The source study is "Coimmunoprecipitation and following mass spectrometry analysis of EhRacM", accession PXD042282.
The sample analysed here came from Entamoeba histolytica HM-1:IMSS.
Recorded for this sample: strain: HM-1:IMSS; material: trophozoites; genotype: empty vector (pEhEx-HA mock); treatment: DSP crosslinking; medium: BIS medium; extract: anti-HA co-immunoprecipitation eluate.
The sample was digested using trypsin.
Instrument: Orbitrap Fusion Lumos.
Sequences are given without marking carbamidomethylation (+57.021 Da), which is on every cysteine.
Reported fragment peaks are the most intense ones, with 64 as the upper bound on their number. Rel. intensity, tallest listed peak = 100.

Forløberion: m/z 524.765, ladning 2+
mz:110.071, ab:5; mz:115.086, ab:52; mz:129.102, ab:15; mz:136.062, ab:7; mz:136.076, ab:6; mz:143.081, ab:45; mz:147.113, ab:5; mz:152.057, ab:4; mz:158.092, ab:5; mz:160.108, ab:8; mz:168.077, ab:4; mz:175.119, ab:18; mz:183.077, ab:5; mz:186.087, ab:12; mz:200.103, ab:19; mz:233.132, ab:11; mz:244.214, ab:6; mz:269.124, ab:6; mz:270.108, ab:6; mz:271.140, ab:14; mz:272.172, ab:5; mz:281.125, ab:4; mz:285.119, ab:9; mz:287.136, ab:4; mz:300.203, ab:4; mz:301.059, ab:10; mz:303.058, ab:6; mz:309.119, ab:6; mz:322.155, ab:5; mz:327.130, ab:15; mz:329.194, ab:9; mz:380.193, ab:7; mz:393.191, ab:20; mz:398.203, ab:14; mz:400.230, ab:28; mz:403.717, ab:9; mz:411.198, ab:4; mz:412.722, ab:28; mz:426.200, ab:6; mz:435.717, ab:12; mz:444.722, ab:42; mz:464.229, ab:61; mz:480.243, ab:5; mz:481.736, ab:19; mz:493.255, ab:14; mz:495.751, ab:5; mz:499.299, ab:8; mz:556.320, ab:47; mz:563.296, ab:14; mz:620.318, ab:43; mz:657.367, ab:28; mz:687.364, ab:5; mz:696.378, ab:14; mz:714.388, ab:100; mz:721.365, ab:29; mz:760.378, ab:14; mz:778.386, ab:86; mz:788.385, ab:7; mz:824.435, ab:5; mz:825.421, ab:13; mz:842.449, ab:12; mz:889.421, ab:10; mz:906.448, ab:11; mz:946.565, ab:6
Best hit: AAQGTGVAAM(ox)R
Reliability: 0.99
Modified residues: oxidation on M10
Molecular formula: C41H73N15O15S
Protein: Calcium-regulated actin-bundling protein C-terminal domain-containing protein (EHI_189930, C4M711)
Position in protein: 145-155
Measured neutral mass: 1047.515 Da
Residues the ladder does not order: none
Marked peaks: a2 115.086, b2 143.081, y1-17 158.092, y1 175.119, internal-QG 186.087, internal-AQ 200.103, internal-QGT-18 269.124, b3 271.140, internal-QGT 287.136, y2 322.155, y3-64 329.194, y3 393.191, y4-64 400.230, b5-18 411.198, y9-18^2 444.722, y4 464.229, y10-18^2 480.243, y5-64 499.299, y6-64 556.320, y5 563.296, y6 620.318, y7-64 657.367, y8-64 714.388, y7 721.365, y8-18 760.378, y8 778.386, y9-64 842.449, y9-17 889.421, y9 906.448